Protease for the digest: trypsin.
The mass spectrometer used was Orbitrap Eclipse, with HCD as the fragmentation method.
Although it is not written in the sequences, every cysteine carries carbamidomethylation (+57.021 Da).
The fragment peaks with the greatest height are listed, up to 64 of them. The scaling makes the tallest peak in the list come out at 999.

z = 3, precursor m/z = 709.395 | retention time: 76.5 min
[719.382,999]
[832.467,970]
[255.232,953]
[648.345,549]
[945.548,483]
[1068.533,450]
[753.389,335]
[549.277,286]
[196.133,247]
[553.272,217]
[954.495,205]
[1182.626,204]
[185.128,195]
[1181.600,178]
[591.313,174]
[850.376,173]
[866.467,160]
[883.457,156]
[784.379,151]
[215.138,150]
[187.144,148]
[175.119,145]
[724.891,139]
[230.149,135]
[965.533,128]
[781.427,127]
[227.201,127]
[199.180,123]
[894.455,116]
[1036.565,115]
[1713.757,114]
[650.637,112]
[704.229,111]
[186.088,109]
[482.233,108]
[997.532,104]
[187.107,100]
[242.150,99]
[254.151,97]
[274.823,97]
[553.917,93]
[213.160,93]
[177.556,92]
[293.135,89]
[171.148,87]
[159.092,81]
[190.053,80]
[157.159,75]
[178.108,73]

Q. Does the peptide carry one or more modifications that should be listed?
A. No, none to report.

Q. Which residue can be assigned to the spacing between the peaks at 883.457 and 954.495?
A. Measured gap 71.038 versus residue mass 71.037: a match to alanine (A).

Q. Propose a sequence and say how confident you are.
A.
- DKIYTYVANILIAVNPYR - high, 99%

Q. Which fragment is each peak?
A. 175.119 -> y1, 185.128 -> int(IA), 186.088 -> int(AN), 549.277 -> y4, 591.313 -> b10 2+, 648.345 -> y5, 719.382 -> y6, 784.379 -> b6, 832.467 -> y7, 883.457 -> b7, 945.548 -> y8, 954.495 -> b8, 1068.533 -> b9

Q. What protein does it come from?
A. Myosin heavy chain 95F (jar, Q01989), residues 84 to 101.

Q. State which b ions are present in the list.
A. b6, b7, b8, b9 and b10.